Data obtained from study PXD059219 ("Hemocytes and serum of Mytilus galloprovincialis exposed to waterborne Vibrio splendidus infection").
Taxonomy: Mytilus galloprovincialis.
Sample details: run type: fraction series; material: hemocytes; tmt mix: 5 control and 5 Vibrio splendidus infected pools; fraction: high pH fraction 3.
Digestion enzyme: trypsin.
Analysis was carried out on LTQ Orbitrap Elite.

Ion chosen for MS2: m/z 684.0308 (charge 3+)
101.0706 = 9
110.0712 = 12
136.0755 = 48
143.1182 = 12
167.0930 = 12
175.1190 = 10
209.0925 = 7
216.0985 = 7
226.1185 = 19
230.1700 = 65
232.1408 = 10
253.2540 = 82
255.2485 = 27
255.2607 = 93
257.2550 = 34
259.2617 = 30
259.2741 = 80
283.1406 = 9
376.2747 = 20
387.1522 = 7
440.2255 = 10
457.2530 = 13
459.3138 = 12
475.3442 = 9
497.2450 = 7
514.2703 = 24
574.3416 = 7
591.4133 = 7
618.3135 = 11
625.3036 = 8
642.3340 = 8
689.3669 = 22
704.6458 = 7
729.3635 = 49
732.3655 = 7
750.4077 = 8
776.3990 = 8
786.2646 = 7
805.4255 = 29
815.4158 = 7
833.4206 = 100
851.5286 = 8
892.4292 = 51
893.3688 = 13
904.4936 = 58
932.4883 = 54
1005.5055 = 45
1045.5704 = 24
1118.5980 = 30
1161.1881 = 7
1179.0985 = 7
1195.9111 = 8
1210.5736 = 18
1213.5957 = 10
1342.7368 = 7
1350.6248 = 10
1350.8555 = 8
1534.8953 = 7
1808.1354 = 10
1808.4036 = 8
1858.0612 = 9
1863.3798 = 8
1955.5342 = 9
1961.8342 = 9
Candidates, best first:
#1 TK[+229.1629]DDSGVILYSQGPQGR, probability 99%
Modified residues: a TMT 6/10/11-plex tag on K2 | Molecular formula: C85[13C]4H145N24[15N]O30 | Calculated mass: 2049.0694 Da | Precursor mass error: +0.6 ppm | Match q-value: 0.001 | From protein: Neurexin (MGAL_10B038868, A0A8B6DK71) | Residues: 2074-2090 | Organism: Mytilus galloprovincialis
Ion assignments:
mz,ion
175.1190,y1
232.1408,y2
457.2530,y4
514.2703,y5
642.3340,y6
729.3635,y7
892.4292,y8
1005.5055,y9
1118.5980,y10
459.3138,b2
574.3416,b3
689.3669,b4
776.3990,b5
833.4206,b6
932.4883,b7
1045.5704,b8
440.2255,y4-NH3
497.2450,y5-NH3
625.3036,y6-NH3
815.4158,b6-H2O
805.4255,a6
904.4936,a7
283.1406,int. QGP
101.0706,Q immonium
136.0755,Y immonium
230.1700,tag ion